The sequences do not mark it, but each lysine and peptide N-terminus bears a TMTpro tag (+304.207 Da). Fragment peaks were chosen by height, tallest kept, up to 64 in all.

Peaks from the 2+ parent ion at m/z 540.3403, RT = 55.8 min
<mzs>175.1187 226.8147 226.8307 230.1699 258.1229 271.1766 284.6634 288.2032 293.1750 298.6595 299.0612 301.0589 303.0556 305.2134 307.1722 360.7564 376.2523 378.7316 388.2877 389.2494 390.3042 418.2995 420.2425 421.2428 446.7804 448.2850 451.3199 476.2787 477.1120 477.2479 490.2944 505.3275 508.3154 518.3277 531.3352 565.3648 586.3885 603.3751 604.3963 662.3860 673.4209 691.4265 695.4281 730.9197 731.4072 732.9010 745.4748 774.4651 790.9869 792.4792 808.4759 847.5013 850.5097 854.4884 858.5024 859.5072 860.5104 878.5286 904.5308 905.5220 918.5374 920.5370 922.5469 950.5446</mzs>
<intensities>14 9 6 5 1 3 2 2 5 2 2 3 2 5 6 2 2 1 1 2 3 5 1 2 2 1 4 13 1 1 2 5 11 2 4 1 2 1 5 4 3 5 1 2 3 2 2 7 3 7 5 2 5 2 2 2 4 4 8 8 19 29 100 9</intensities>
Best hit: ISVSTLR, 0.99
Modified residues: only the fixed ones
Calculated mass: 1078.6671 Da
Bond coverage: 6 of 6
From protein: DUF3972 domain-containing protein (Bd3881, Q6MGP3)
Location: 21-27
Species: Bdellovibrio bacteriovorus
Annotated peaks: y1 at 175.12; y4 at 476.28; b5 at 792.48; b5-H2O at 774.47; b1 at 418.30; whole tag at 305.21; b3 at 604.40; b4 at 691.43; b2 at 505.33; y6 at 662.39; precursor-H2O(2+) at 531.34; y2-NH3 at 271.18; b4-H2O at 673.42; a1 at 390.30; b3-H2O at 586.39; y2 at 288.20; y3 at 389.25

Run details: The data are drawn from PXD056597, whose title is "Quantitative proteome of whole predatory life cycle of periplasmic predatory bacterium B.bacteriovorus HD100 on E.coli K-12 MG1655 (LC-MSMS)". Sample: Bdellovibrio bacteriovorus HD100. The sample: strain: HD100 and K-12 MG1655; material: cell pellet; genotype: wild type; medium: Ca/HEPES buffer. The sample was digested using trypsin. Instrument = Orbitrap Fusion Lumos.